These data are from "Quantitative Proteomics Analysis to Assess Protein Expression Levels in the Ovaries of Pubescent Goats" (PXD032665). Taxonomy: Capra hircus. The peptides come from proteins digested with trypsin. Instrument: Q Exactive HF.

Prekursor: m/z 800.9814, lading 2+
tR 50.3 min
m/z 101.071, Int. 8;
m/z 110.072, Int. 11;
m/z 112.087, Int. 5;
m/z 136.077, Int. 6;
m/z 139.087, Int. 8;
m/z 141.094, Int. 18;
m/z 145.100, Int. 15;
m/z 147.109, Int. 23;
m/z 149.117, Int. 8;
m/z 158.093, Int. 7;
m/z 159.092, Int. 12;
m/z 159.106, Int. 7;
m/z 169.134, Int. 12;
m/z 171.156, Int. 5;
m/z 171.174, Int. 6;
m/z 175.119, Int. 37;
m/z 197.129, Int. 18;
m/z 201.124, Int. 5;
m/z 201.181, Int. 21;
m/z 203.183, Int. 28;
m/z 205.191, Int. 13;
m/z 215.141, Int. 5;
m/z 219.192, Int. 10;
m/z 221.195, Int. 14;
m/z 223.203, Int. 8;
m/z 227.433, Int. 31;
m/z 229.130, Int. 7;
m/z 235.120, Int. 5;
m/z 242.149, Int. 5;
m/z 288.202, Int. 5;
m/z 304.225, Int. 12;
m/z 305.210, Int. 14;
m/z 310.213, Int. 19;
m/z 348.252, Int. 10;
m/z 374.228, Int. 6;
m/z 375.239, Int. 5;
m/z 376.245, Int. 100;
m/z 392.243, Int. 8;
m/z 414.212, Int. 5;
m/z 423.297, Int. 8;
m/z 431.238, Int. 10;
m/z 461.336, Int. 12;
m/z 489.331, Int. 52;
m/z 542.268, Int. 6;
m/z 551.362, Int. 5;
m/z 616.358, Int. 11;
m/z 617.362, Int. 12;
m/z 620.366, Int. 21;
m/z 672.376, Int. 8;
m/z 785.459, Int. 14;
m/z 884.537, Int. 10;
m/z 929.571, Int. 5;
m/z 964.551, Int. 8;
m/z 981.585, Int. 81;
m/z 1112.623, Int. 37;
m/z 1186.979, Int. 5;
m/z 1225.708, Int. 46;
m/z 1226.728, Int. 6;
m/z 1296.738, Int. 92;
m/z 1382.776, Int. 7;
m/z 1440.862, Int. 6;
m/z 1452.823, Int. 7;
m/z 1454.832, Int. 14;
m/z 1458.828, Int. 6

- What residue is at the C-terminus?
  Arginine, symbol R.

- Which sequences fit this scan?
  [iTRAQ8plex]-ALMPVLLQGQAR (prob. 99%)

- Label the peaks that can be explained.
  175.12: y1, 431.24: y4, 672.38: y6, 785.46: y7, 884.54: y8, 981.59: y9, 1112.62: y10, 1225.71: y11, 376.25: b1, 489.33: b2, 620.37: b3, 929.57: b6, 158.09: y1-NH3, 229.13: y2-NH3, 414.21: y4-NH3, 542.27: y5-NH3, 964.55: y9-NH3, 348.25: a1, 461.34: a2, 169.13: internal PV-CO, 197.13: internal PV, 242.15: internal LQ, 310.21: internal PVL, 423.30: internal PVLL, 101.07: Imm-Q, 112.09: Imm-R-NH3, 305.21: tag ion

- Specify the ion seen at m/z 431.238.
  Peak m/z 431.238 -> y4: the last 4 residues (GQAR), charge 1+.

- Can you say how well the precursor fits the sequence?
  Against the calculated m/z of 800.9791, the error is +2.8 ppm.

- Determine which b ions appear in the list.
  b1, b2, b3 and b6.